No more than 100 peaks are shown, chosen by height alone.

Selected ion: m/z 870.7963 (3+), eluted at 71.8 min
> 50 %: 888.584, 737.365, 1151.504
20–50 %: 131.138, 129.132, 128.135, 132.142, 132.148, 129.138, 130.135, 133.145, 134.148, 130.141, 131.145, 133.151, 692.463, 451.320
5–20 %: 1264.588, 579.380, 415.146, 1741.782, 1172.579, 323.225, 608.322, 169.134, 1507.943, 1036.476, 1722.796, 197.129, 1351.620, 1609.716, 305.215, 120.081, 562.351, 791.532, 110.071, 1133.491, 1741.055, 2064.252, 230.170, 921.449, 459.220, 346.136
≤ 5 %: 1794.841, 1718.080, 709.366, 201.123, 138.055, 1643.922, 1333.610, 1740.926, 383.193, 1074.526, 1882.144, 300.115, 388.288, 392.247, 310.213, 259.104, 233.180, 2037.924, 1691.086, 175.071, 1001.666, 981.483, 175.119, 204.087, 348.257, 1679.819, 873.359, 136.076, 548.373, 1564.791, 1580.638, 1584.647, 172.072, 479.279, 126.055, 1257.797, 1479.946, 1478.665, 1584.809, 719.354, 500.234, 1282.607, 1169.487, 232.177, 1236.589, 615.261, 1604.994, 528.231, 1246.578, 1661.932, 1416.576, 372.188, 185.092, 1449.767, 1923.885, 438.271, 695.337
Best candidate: [+304.2071]-SSEEPSDDISSGNIPVLQK[+304.2071] [very high, 99%]
Mods: a TMTpro tag on the N-terminus and a TMTpro tag on K19
Chemical formula: C99[13C]14H186N24[15N]4O41
Theoretical neutral mass: 2609.3681 Da
Backbone bonds with an ion: 15 of 18
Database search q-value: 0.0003
From protein: E3 ubiquitin-protein ligase MIB1 (Mib1, D3ZUV2)
Fragment assignments: 451.32 y1, 579.38 y2, 692.46 y3, 791.53 y4, 888.58 y5, 1001.67 y6, 392.25 b1, 479.28 b2, 608.32 b3, 737.37 b4, 921.45 b6, 1036.48 b7, 1151.50 b8, 1264.59 b9, 1351.62 b10, 1609.72 b13, 1722.80 b14, 562.35 y2-NH3, 719.35 b4-H2O, 1133.49 b8-H2O, 1246.58 b9-H2O, 1333.61 b10-H2O, 709.37 a4, 1236.59 a9, 169.13 int PV-CO, 172.07 int GN, 175.07 int SS, 185.09 int PS, 197.13 int PV, 201.12 int IS, 259.10 int SGN, 310.21 int IPV, 346.14 int SSGN, 372.19 int SGNI, 415.15 int PSDD, 438.27 int PVLQ, 528.23 int PSDDI, 615.26 int PSDDIS, 305.22 intact tag, 128.14 tag reporter, 129.13 tag reporter, 129.14 tag reporter, 130.14 tag reporter, 130.14 tag reporter, 131.14 tag reporter, 131.15 tag reporter, 132.14 tag reporter, 132.15 tag reporter, 133.15 tag reporter, 133.15 tag reporter, 134.15 tag reporter

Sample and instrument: The sample was prepared from Rattus norvegicus. Conditions of this sample: material: hippocampus; time: aged (70 weeks old at start); tmt mix: ethanol gavage and water gavage rats; fraction: 18. Peptides were generated by digestion with trypsin. Acquisition was done on Q Exactive HF.